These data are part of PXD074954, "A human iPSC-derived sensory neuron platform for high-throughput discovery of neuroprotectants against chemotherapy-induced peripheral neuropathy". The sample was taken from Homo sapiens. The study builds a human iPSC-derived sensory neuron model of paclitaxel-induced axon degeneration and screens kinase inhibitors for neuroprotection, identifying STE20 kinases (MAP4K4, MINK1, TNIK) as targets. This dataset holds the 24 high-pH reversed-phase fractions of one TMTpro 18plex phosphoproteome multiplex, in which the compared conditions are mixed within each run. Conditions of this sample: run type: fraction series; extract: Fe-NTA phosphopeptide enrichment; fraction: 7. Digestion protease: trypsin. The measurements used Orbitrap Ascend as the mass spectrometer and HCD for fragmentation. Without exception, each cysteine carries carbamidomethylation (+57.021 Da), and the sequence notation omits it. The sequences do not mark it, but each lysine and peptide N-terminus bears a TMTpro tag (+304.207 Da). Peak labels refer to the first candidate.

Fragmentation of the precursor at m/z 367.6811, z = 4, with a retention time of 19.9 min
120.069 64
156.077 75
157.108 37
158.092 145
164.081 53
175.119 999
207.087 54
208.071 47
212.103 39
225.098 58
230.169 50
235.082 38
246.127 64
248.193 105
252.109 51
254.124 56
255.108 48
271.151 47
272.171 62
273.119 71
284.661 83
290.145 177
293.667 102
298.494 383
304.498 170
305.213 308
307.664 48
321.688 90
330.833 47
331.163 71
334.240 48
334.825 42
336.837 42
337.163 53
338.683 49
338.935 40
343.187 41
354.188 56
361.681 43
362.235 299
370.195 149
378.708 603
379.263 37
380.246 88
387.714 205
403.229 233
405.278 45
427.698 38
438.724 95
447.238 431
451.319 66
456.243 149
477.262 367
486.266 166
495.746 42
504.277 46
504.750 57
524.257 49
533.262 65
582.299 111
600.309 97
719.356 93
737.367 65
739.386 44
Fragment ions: 175.12 -> y1 | 378.71 -> y6-H3PO4^2 | 447.24 -> y7-H3PO4^2 | 477.26 -> b2 | 305.21 -> tag ion | 362.24 -> b1 | 403.23 -> y3 | 290.15 -> y2 | 486.27 -> y4-H3PO4 | 158.09 -> y1-NH3 | 321.69 -> y5-H3PO4^2 | 273.12 -> y2-NH3 | 504.75 -> y8-H3PO4^2 | 252.11 -> int HN | 334.24 -> a1 | 307.66 -> b3^2 | 271.15 -> int NR | 343.19 -> precursor-H3PO4^4 | 427.70 -> y6^2 | 157.11 -> y1-H2O
Proposed sequence: GDHNRT(+79.97)LDR
Chance of being right: 0.99
Mods: phosphorylation on T6; Precursor mass error: +0.1 ppm; Share of listed intensity explained: 55%; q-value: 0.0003; Taxon: Homo sapiens; Precursor neutral mass: 1466.695 Da